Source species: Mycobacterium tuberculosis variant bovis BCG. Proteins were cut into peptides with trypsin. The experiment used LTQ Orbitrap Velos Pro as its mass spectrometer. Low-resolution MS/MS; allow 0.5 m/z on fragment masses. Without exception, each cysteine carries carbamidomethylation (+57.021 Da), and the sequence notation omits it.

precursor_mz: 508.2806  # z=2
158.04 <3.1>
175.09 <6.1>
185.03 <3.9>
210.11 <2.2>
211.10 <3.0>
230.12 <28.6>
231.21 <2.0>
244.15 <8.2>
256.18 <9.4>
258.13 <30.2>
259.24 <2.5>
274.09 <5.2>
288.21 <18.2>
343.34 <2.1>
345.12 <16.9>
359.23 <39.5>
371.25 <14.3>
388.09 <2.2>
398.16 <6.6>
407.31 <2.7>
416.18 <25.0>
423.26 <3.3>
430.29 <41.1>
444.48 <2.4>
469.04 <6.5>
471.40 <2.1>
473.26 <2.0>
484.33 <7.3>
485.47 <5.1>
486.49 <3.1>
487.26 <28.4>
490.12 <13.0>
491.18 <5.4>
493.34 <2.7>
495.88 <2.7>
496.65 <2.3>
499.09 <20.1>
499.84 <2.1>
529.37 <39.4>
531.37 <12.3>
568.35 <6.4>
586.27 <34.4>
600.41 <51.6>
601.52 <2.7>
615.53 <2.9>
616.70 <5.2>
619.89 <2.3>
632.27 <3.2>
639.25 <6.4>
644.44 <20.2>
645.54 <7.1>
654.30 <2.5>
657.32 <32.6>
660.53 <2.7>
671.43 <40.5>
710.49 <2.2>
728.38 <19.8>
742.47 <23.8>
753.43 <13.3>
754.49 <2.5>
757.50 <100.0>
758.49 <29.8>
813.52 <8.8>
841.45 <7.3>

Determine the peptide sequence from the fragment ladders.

The neutral mass of the precursor (m/z 508.2806, 2+) is 1014.547 Da.

y ions read from the C-terminal end; the starting point is water plus a proton (19.018):
y2 288.21: +269.19 = a gap, perhaps L/I + R
y3 359.23: +71.02 = A
y4 430.29: +71.06 = A
y5 529.37: +99.08 = V
y6 600.41: +71.04 = A
y7 671.43: +71.02 = A
y8 742.47: +71.04 = A
y9 813.52: +71.05 = A
Gap between the last y ion and the whole peptide (MH+): 202.03 = a gap, perhaps A + M, or D + S, or T + T

Starting from a proton (1.007), the b series reads from the N-terminus:
b? 274.09: +273.08 = a gap, perhaps C(+57.02) + L/I, or S + W
b? 345.12: +71.03 = A
b? 416.18: +71.06 = A
b? 487.26: +71.08 = A
b? 586.27: +99.01 = V
b? 657.32: +71.05 = A
b? 728.38: +71.06 = A
b? 841.45: +113.07 = L/I
MH+ less water exceeds the last b ion by 156.09, corresponding to R

So far the sequence reads [202.03 Da]AAAAVAALR, with masses in place of the unread parts. I and L are not distinguished.

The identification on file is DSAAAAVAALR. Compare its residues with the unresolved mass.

DS accounts for the 202.03 gap (calc. 202.059).
Peptide mass: 1014.546 Da (calculated).

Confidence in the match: secure, 99%
Identified fragments: b2-H2O+ at 185.03 | b3-H2O+ at 256.18 | b3+ at 274.09 | y2+ at 288.21 | b4+ at 345.12 | y3+ at 359.23 | b5-H2O+ at 398.16 | y9++ at 407.31 | b5+ at 416.18 | y4+ at 430.29 | b6+ at 487.26 | prec-H2O++ at 499.09 | y5+ at 529.37 | b7-H2O+ at 568.35 | b7+ at 586.27 | y6+ at 600.41 | y6+ M+1 at 601.52 | b8-H2O+ at 639.25 | b8+ at 657.32 | y7+ at 671.43 | b9+ at 728.38 | y8+ at 742.47 | y9+ at 813.52 | b10+ at 841.45